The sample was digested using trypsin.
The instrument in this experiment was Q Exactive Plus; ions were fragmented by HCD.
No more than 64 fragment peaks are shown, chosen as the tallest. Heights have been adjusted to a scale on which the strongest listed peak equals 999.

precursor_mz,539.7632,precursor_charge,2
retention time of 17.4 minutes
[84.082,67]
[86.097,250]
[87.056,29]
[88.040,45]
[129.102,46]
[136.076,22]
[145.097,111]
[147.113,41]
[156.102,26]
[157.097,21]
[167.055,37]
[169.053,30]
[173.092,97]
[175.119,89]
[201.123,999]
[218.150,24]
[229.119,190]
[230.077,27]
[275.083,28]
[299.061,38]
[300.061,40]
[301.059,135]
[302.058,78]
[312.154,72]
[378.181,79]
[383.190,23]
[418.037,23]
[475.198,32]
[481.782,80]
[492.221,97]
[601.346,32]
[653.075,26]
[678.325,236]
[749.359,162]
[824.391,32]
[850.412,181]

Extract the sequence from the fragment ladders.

With a charge of 2+, the precursor at m/z 539.7632 amounts to 1077.512 Da as a neutral molecule.

From the C-terminus, the y series, with water plus one proton (19.018) as its origin:
y1 147.113: +128.095 = K
y2 218.150: +71.037 = A
y3 378.181: +160.031 = C(+57.02)
y4 492.221: +114.040 = N
y6 678.325: +186.104 = a gap, perhaps S + V
y7 749.359: +71.034 = A
y8 850.412: +101.053 = T
The whole peptide (MH+) lies 228.11 above the last y ion, matching a gap, perhaps D + L/I, or E + V, or M + P

So far the sequence reads <gap 228.11>TA<gap 186.104>NC(cam)AK, with masses in place of the unread parts.

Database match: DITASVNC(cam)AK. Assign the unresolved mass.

Gap 228.11 -> DI (228.111)
Gap 186.104 -> SV (186.100)
Whole peptide: calculated 1077.512 Da, measured 1077.512.

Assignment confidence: firm, 99%
Fragment matches: 84.082 (Imm-K-NH3), 86.097 (Imm-L/I), 87.056 (Imm-N), 88.040 (a1), 129.102 (y1-H2O), 145.097 (internal-TA-CO), 147.113 (y1), 173.092 (internal-TA), 201.123 (a2), 218.150 (y2), 229.119 (b2), 275.083 (internal-NC(cam)), 312.154 (b3-H2O), 378.181 (y3), 383.190 (b4-H2O), 475.198 (y4-NH3), 492.221 (y4), 678.325 (y6), 749.359 (y7), 850.412 (y8)